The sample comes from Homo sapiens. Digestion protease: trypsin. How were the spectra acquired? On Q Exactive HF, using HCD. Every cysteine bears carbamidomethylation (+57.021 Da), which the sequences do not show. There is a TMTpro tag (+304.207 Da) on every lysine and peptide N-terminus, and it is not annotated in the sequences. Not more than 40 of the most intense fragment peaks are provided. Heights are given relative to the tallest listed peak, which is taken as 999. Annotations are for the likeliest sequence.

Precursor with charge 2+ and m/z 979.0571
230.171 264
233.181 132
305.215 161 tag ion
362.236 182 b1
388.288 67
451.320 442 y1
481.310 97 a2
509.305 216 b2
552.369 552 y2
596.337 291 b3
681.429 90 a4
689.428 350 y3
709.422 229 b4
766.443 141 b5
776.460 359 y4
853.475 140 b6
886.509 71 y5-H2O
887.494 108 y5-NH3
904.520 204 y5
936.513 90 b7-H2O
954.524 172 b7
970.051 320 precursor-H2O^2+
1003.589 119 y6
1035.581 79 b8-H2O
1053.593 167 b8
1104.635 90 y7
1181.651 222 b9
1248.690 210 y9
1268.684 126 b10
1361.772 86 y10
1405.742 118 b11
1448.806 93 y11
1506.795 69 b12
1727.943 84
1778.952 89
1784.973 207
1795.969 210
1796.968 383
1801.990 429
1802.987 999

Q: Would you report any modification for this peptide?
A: No, nothing to report.

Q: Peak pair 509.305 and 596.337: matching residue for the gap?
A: The gap equals 87.032 and corresponds to serine (S), which has a residue mass of 87.032.

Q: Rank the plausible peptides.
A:
* GFSLGSTVQSHTK - very high

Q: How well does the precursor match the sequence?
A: Calculated m/z: 979.0536; error: +3.6 ppm.

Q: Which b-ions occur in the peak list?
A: b1, b2, b3, b4, b5, b6, b7, b8, b9, b10, b11 and b12.

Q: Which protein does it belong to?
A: Guanylate-binding protein 1 (GBP1, P32455), residues 64 to 76.

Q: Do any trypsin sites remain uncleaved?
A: None.